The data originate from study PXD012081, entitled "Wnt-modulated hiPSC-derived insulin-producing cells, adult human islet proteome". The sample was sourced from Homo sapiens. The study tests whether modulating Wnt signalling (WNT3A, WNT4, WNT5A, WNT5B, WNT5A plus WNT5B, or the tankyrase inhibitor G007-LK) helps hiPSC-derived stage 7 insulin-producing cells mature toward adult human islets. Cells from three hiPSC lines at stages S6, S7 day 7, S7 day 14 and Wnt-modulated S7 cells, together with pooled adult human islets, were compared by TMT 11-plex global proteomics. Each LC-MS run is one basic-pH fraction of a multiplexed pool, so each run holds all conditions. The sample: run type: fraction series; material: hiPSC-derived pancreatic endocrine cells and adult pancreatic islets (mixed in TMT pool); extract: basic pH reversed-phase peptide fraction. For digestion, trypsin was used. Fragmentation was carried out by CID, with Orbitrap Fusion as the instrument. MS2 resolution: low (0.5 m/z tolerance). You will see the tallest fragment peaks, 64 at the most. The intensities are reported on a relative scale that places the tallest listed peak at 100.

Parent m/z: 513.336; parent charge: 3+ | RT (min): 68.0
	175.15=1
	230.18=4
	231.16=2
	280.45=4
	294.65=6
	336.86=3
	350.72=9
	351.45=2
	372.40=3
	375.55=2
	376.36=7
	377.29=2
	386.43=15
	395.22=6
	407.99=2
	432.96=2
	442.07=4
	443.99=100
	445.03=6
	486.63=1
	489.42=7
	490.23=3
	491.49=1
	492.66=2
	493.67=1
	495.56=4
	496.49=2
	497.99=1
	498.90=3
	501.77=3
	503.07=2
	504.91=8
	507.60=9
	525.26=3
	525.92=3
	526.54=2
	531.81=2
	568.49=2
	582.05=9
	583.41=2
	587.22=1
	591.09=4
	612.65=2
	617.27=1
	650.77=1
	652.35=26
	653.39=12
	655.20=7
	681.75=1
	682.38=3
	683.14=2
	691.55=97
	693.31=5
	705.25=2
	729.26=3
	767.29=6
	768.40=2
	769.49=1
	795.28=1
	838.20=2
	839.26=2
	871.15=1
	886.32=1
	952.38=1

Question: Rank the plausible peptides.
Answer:
#1 [TMT6plex]-K[TMT6plex]LADYLK[TMT6plex] [firm]

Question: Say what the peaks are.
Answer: 350.72 = b2^2+, 376.36 = y1, 377.29 = y1 M+1, 386.43 = b3^2+, 443.99 = b4^2+, 489.42 = y2, 490.23 = y2 M+1, 507.60 = precursor-H2O^3+, 525.26 = b5^2+, 582.05 = b6^2+, 652.35 = y3, 653.39 = y3 M+1

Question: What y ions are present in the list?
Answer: y1, y2 and y3.

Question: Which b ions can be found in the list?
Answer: b2, b3, b4, b5 and b6.

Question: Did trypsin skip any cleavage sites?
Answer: 1 skipped, after K1.